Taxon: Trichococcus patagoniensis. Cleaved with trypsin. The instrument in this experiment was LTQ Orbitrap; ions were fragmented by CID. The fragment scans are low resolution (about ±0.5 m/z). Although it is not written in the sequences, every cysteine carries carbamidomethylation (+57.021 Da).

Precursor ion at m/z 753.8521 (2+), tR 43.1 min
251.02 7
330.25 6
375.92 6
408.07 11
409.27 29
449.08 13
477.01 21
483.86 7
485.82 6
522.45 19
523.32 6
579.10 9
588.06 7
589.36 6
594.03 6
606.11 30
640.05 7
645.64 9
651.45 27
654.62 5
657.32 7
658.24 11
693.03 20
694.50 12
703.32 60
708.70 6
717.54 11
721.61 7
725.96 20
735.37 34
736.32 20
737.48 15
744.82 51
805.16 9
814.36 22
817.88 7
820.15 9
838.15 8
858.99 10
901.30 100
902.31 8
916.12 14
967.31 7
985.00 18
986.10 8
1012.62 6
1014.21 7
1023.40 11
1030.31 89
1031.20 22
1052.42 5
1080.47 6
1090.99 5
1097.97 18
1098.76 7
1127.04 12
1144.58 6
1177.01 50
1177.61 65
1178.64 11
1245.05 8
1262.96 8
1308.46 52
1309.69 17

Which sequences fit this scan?
1. TPMFESYELFSR (confident, 99%)

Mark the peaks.
901.30	y7+
1030.31	y8+
1177.61	y9+
703.32	y11++
1308.46	y10+
744.82	precursor-H2O++
606.11	b5+
409.27	y3+
651.45	y5+
1031.20	y8+ M+1
814.36	y6+
477.01	b4+
693.03	b6+
449.08	a4+
1178.64	y9+ M+1
838.15	b7-H2O+
902.31	y7+ M+1
588.06	b5-H2O+
967.31	b8-H2O+
1080.47	b9-H2O+
589.36	y9++
330.25	b3+
654.62	y10++

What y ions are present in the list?
y3, y5, y6, y7, y8, y9, y10 and y11.

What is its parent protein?
Histidine--tRNA ligase (hisS, A0A2T5IKC9), residues 40 to 51.